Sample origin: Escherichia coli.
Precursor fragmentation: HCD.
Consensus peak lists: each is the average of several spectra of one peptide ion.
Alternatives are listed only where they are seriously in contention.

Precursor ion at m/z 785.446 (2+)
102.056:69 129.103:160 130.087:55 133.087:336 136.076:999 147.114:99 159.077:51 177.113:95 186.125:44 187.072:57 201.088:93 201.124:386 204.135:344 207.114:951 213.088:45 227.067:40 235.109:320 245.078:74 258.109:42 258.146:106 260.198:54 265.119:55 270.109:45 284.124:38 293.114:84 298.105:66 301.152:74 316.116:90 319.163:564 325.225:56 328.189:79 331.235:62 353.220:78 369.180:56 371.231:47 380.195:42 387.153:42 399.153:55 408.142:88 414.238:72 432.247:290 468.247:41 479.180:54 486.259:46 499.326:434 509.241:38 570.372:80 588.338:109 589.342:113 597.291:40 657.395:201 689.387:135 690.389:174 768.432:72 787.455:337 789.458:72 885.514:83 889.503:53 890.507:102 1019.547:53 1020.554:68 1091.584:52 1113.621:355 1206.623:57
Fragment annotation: 102.06 immonium E, 129.10 y1-H2O, 130.09 y1-NH3, 147.11 y1, 258.15 b2, 260.20 y2, 331.24 y3, 499.33 y5, 657.40 y7, 768.43 y8-H2O, 885.51 y9, 1113.62 y11
Candidate: KEAKDLVESAPAALK - confident, 99%
Elemental formula: C69H120N18O23
Theoretical neutral mass: 1568.8774 Da
Explained intensity: 19%
Bond coverage: 8 of 14
Organism: Escherichia coli